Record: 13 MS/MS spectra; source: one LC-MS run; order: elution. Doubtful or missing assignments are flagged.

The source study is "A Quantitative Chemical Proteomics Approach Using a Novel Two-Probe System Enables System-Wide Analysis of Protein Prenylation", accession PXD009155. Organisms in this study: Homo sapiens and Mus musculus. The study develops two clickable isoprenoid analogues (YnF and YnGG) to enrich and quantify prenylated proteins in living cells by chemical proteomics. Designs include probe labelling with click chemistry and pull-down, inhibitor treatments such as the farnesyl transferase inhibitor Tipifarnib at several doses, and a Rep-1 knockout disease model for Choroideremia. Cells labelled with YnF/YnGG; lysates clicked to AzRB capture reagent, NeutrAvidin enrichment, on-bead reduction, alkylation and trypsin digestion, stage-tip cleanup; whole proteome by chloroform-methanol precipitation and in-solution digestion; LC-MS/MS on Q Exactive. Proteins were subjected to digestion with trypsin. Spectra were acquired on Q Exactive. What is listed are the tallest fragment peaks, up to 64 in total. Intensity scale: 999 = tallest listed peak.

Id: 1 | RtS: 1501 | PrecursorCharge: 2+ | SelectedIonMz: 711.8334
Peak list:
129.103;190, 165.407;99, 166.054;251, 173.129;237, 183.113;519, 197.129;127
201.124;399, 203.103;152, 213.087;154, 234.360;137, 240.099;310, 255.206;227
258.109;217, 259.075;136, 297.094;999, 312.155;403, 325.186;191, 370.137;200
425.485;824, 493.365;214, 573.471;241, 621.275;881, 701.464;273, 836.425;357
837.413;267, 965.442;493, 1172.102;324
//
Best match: VTEQESKPVQMM[+15.9949]
Reliability: 75%
Other contenders: VTEQESKPVQM[+15.9949]M 15%
Source protein: Ovalbumin (SERPINB14, P01012)
Location: 201-212
Protein's organism: Gallus gallus
Neutral mass: 1421.652 Da
Peak labels, assuming the first:
166.05  y1
297.09  y2
621.28  y5
965.44  y8
201.12  b2
183.11  b2-H2O
312.16  b3-H2O
173.13  a2
197.13  int PV
240.10  int EQ-H2O
258.11  int EQ
325.19  int PVQ

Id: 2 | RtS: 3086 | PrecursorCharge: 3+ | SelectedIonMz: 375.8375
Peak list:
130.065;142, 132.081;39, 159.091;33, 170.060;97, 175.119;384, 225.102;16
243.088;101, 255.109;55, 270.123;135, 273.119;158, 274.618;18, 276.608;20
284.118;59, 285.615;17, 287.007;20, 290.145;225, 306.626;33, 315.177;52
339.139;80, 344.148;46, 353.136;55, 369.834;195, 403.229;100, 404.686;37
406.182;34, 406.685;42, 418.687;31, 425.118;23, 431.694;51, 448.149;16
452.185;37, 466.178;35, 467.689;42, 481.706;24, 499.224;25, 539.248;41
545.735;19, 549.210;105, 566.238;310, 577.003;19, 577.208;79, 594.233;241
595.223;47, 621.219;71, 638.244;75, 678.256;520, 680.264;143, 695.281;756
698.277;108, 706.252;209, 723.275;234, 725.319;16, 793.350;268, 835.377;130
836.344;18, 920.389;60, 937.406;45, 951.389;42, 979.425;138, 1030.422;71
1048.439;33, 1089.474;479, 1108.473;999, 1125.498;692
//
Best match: QWLQEIDR, carrying a calcium ion in place of two protons (+37.947 Da) at an undetermined site
Reliability: 90%
Other contenders: none found
Neutral mass: 1124.491 Da
Peak labels:
175.12  y1
290.15  y2
403.23  y3
285.62  y4²⁺
698.28  y5
406.18  y6²⁺
499.22  y7²⁺
723.28  b5
951.39  b7
273.12  y2-NH3
276.61  y4-H2O²⁺
680.26  y5-H2O
793.35  y6-H2O
979.43  y7-H2O
706.25  b5-NH3
695.28  a5
369.83  precursor-H2O³⁺
1125.50  precursor
159.09  immonium W

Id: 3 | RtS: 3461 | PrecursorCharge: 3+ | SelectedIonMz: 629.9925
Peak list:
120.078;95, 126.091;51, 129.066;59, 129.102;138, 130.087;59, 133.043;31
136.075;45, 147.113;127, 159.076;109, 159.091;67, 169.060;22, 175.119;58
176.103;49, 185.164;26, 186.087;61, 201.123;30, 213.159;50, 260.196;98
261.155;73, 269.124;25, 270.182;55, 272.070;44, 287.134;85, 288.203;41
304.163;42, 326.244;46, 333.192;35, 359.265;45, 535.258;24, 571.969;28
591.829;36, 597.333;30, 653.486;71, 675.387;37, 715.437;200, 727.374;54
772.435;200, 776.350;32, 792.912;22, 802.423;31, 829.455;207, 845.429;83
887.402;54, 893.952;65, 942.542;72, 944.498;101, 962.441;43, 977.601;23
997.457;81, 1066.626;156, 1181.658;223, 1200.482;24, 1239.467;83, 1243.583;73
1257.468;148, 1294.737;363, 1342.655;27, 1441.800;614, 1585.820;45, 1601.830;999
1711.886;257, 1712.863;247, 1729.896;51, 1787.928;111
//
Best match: TGQYSGIYDC[+57.0215]AK[+43.0058]KILK
Reliability: 20%
Other contenders: TGQYSGIYDC[+57.0215]AKK[+43.0058]ILK 15%
Neutral mass: 1886.956 Da
Peak labels, assuming the first:
147.11  y1
260.20  y2
1601.83  y13
1729.90  y14
893.95  y15²⁺
159.08  b2
287.13  b3
129.10  y1-H2O
130.09  y1-NH3
792.91  y13-NH3²⁺
1711.89  y14-H2O
1712.86  y14-NH3
269.12  b3-H2O
186.09  int GQ
133.04  immonium C(cam)
136.08  immonium Y

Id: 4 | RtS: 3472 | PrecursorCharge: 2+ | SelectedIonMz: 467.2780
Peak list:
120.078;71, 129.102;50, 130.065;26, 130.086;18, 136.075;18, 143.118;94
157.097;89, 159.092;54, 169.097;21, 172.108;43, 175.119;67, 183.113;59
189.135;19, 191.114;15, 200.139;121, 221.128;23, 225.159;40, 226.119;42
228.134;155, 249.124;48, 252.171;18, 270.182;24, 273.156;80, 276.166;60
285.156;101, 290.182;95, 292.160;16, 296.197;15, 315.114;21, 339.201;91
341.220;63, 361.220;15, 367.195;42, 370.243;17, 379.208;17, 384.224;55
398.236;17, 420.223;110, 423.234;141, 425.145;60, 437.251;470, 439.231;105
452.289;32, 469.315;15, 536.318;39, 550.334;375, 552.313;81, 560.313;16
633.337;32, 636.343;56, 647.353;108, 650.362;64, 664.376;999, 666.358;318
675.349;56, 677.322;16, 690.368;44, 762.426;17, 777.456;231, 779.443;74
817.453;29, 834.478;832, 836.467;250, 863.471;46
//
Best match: VGINIFTR[+14.0157]
Reliability: 90%
Other contenders: none found
Formula: C43H72N12O11
Theoretical neutral mass: 932.5444 Da
Precursor error: -3.1 ppm
Source protein: Avidin (AVD, P02701)
Location: 139-146
Protein's organism: Gallus gallus
Neutral mass: 932.541 Da
Order not shown by the fragments: none
Peak labels:
189.14  y1
290.18  y2
437.25  y3
550.33  y4
664.38  y5
777.46  y6
834.48  y7
157.10  b2
270.18  b3
384.22  b4
172.11  y1-NH3
273.16  y2-NH3
420.22  y3-NH3
647.35  y5-NH3
817.45  y7-NH3
252.17  b3-H2O
367.20  b4-NH3
129.10  a2
200.14  int IN-CO
221.13  int FT-CO
228.13  int IN
249.12  int FT
285.16  int GIN
341.22  int INI
398.24  int GINI

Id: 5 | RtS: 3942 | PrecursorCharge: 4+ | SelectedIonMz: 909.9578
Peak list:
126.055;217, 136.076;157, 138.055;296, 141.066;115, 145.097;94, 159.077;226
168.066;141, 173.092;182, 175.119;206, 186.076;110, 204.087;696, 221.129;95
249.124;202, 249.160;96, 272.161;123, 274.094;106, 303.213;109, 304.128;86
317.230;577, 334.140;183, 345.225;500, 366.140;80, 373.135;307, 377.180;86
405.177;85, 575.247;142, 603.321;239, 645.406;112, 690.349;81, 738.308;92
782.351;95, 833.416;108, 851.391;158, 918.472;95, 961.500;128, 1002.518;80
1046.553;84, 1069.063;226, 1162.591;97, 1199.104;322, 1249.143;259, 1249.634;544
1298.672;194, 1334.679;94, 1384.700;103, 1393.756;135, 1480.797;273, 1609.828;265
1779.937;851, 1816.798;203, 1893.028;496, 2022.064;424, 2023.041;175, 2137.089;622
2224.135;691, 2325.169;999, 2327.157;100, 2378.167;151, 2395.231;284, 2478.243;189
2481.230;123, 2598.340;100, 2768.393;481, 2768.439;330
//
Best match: GEFTGTYITAVTATSNEIK[+58.0055]ESPLHGTQNTINKR
Reliability: 25%
Other contenders: none found
Neutral mass: 3635.802 Da
Peak labels:
175.12  y1
303.21  y2
2023.04  y17
2137.09  y18
1069.06  y18²⁺
2224.14  y19
2325.17  y20
1249.14  y22²⁺
1298.67  y23²⁺
2768.44  y25
1384.70  y25²⁺
334.14  b3
2378.17  y21-H2O
575.25  b6-H2O
738.31  b7-H2O
851.39  b8-H2O
159.08  a2
272.16  int TAV
136.08  immonium Y
1249.63  y22²⁺ iso1

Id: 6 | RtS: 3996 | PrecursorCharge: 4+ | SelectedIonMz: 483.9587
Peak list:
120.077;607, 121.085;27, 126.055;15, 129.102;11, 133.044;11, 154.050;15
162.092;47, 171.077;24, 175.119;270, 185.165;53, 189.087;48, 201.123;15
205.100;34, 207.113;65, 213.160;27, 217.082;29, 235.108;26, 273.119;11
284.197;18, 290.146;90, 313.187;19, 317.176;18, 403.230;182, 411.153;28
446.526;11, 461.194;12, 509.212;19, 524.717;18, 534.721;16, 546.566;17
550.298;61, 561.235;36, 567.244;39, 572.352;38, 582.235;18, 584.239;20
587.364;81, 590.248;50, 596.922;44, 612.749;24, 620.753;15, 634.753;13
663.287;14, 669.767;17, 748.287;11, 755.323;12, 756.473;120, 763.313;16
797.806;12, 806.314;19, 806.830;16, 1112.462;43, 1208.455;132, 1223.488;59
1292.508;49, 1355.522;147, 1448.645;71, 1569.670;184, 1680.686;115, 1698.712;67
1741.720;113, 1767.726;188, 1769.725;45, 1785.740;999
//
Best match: FSESTTVFTGQC[+57.0215]FIDR and a calcium ion in place of two protons (+37.947 Da), position not fixed by the fragments
Reliability: 40%
Other contenders: none found
Neutral mass: 1931.806 Da
Peak labels:
175.12  y1
290.15  y2
403.23  y3
550.30  y4
1698.71  y14
1785.74  y15
235.11  b2
1223.49  b11
273.12  y2-NH3
1680.69  y14-H2O
1767.73  y15-H2O
207.11  a2
171.08  int ST-H2O
189.09  int ST
201.12  int TV
133.04  immonium C(cam)

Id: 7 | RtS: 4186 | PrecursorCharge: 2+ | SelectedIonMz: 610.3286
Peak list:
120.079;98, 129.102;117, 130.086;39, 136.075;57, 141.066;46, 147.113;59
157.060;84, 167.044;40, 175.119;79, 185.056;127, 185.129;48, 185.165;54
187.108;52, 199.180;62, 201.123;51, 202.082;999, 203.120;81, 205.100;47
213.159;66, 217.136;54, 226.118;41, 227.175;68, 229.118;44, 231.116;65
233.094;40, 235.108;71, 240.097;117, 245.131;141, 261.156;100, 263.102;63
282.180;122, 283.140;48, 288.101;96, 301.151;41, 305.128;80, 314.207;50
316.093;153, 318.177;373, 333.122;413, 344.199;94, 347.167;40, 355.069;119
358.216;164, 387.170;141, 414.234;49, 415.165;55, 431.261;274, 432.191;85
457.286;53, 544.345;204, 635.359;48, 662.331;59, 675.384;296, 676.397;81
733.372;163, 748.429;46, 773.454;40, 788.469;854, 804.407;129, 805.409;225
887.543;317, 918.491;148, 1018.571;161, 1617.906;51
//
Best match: SNMVIMLIGNK
Reliability: 99%
Other contenders: none found
Formula: C52H94N14O15S2
Theoretical neutral mass: 1218.6465 Da
Precursor error: -3.1 ppm
Neutral mass: 1218.643 Da
Order not shown by the fragments: S1-N2
Peak labels:
147.11  y1
261.16  y2
318.18  y3
431.26  y4
544.35  y5
675.38  y6
788.47  y7
887.54  y8
1018.57  y9
202.08  b2
333.12  b3
432.19  b4
129.10  y1-H2O
130.09  y1-NH3
301.15  y3-NH3
414.23  y4-NH3
185.06  b2-NH3
316.09  b3-NH3
415.17  b4-NH3
305.13  a3
185.17  int VI-CO
199.18  int LI-CO
203.12  int MV-CO
213.16  int VI
217.14  int IM-CO
227.18  int LI
231.12  int MV
245.13  int IM
344.20  int MVI
358.22  int IML
457.29  int VIML

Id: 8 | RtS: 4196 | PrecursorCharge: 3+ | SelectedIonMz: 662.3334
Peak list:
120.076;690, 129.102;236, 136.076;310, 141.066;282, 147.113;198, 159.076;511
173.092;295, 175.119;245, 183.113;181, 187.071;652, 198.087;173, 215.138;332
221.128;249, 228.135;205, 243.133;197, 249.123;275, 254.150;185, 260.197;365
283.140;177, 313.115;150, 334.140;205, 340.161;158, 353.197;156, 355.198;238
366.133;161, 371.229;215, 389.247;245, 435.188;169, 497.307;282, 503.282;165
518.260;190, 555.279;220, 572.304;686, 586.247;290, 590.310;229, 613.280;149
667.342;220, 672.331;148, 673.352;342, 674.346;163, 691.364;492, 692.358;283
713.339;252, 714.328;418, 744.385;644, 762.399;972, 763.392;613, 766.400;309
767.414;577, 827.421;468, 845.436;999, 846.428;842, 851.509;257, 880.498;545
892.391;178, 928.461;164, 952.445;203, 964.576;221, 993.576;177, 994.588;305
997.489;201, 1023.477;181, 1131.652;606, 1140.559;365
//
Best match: GEFTGTYITAVT[-18.0106]ATSNEIK
Reliability: 50%
Other contenders: GEFTGTYITAVTATS[-18.0106]NEIK 35%
Source protein: Avidin (AVD, P02701)
Location: 51-69
Protein's organism: Gallus gallus
Neutral mass: 1983.978 Da
Peak labels, assuming the first:
147.11  y1
260.20  y2
503.28  y4
590.31  y5
691.36  y6
762.40  y7
845.44  y8
187.07  b2
334.14  b3
435.19  b4
1140.56  b11
129.10  y1-H2O
371.23  y3-H2O
572.30  y5-H2O
673.35  y6-H2O
744.39  y7-H2O
827.42  y8-H2O
952.45  b9-H2O
1023.48  b10-H2O
159.08  a2
173.09  int TA
183.11  int VT[-18.0106]
215.14  int IT
221.13  int FT-CO
243.13  int EI
249.12  int FT
254.15  int AVT[-18.0106]
355.20  int TAVT[-18.0106]
136.08  immonium Y

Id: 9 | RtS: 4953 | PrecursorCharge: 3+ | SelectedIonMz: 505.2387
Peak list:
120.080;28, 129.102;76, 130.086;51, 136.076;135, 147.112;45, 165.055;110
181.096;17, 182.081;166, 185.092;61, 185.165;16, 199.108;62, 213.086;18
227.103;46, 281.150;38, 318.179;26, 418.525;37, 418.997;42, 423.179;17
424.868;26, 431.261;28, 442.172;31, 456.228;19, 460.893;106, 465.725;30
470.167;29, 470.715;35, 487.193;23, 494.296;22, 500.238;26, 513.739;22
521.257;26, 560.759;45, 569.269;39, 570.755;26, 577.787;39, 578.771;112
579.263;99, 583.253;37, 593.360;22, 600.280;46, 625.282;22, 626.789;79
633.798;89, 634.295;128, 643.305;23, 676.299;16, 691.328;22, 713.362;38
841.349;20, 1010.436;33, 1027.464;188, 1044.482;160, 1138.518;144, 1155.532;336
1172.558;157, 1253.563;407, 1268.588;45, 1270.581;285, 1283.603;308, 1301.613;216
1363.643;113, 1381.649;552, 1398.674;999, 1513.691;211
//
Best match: not identified
Neutral mass: 1512.694 Da

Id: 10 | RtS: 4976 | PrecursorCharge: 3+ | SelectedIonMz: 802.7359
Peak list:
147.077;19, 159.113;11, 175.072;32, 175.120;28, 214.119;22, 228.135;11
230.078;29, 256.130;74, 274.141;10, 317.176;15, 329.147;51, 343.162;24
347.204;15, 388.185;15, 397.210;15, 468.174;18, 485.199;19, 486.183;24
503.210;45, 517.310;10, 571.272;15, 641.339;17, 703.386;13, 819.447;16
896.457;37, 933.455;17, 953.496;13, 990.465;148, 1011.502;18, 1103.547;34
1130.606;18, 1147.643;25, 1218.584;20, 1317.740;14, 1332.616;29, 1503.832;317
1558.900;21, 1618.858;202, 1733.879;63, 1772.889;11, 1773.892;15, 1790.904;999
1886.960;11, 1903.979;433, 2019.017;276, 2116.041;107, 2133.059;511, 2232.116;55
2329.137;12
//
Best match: TMWLLRSSVNDIGDDWK[+42.0106]ATR
Reliability: 40%
Other contenders: none found
Neutral mass: 2405.186 Da
Peak labels:
175.12  y1
347.20  y3
517.31  y4
703.39  y5
933.46  y7
990.47  y8
1103.55  y9
1218.58  y10
1332.62  y11

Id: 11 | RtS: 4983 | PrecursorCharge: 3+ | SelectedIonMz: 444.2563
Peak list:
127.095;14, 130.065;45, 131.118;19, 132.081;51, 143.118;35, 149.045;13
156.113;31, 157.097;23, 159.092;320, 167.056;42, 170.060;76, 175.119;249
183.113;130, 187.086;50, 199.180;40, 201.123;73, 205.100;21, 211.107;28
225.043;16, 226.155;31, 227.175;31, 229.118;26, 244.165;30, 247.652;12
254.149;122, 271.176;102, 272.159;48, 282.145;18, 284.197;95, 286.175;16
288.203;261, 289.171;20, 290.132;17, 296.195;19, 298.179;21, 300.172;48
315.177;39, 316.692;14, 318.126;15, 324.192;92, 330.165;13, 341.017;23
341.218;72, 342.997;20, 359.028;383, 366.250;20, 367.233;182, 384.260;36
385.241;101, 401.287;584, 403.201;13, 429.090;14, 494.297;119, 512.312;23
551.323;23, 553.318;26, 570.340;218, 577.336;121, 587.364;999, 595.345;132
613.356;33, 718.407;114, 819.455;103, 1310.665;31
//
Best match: EVLK[+42.0106]TMWLLR
Reliability: 90%
Other contenders: none found
Formula: C62H103N15O15S
Theoretical neutral mass: 1329.7479 Da
Precursor error: -0.6 ppm
Source protein: Avidin (AVD, P02701)
Location: 115-124
Protein's organism: Gallus gallus
Neutral mass: 1329.747 Da
Order not shown by the fragments: E1-V2, L3-K4
Peak labels:
175.12  y1
288.20  y2
401.29  y3
587.36  y4
718.41  y5
819.46  y6
229.12  b2
512.31  b4
613.36  b5
271.18  y2-NH3
384.26  y3-NH3
570.34  y4-NH3
211.11  b2-H2O
324.19  b3-H2O
494.30  b4-H2O
247.65  b4-H2O²⁺
595.35  b5-H2O
298.18  b5-H2O²⁺
201.12  a2
199.18  int LL-CO
227.18  int LL
244.17  int K[+42.0106]T-CO
254.15  int K[+42.0106]T-H2O
272.16  int K[+42.0106]T
284.20  int LK[+42.0106]
290.13  int MW-CO
300.17  int WL
318.13  int MW
367.23  int LK[+42.0106]T-H2O
385.24  int LK[+42.0106]T
403.20  int K[+42.0106]TM
143.12  immonium K(ac)
159.09  immonium W

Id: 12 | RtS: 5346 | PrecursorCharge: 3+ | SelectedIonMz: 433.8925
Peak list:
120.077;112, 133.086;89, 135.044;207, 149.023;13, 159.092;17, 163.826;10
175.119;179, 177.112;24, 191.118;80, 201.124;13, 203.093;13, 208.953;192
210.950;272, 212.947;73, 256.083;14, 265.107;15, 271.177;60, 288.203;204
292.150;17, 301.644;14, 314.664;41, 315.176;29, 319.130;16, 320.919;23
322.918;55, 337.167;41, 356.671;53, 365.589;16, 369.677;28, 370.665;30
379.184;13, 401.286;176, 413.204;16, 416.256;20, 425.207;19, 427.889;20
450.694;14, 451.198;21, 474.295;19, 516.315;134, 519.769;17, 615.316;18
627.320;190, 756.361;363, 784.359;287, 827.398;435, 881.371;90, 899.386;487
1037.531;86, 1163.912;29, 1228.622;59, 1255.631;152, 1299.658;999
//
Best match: AFLTLAEDILR and a calcium ion in place of two protons (+37.947 Da), position not fixed by the fragments
Reliability: 90%
Other contenders: none found
Neutral mass: 1298.656 Da
Peak labels:
175.12  y1
288.20  y2
401.29  y3
516.32  y4
1228.62  y10
784.36  b7
899.39  b8
271.18  y2-NH3
425.21  y7-H2O²⁺
881.37  b8-H2O
191.12  a2
756.36  a7
427.89  precursor-H2O³⁺
1299.66  precursor

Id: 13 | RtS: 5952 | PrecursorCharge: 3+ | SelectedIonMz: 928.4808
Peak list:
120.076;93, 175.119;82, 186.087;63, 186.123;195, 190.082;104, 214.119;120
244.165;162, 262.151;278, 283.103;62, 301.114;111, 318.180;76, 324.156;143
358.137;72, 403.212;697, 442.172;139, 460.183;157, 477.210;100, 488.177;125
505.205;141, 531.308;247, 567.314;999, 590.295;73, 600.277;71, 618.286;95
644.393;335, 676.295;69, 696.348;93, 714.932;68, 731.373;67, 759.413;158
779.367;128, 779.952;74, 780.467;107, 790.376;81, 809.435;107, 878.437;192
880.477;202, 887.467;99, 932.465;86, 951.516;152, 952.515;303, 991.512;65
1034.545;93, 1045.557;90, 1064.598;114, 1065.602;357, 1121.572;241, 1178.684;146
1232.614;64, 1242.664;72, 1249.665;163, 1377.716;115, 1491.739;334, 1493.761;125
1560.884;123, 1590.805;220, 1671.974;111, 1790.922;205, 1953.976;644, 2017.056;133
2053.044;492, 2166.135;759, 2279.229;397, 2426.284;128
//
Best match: N[+0.9840]GQGFILVYSLVNQQSFQDIKPMR
Reliability: 70%
Other contenders: NGQ[+0.9840]GFILVYSLVNQQSFQDIKPMR 20%
Neutral mass: 2782.421 Da
Peak labels, assuming the first:
175.12  y1
403.21  y3
531.31  y4
644.39  y5
759.41  y6
887.47  y7
1034.55  y8
1121.57  y9
1491.74  y12
1590.81  y13
1790.92  y15
1953.98  y16
2053.04  y17
2166.14  y18
2279.23  y19
2426.28  y20
301.11  b3
358.14  b4
505.21  b5
618.29  b6
731.37  b7
1232.61  y10-NH3
283.10  b3-H2O
488.18  b5-NH3
600.28  b6-H2O
477.21  a5
590.30  a6
186.09  int GQ
186.12  int VN-CO
214.12  int VN
318.18  int GFI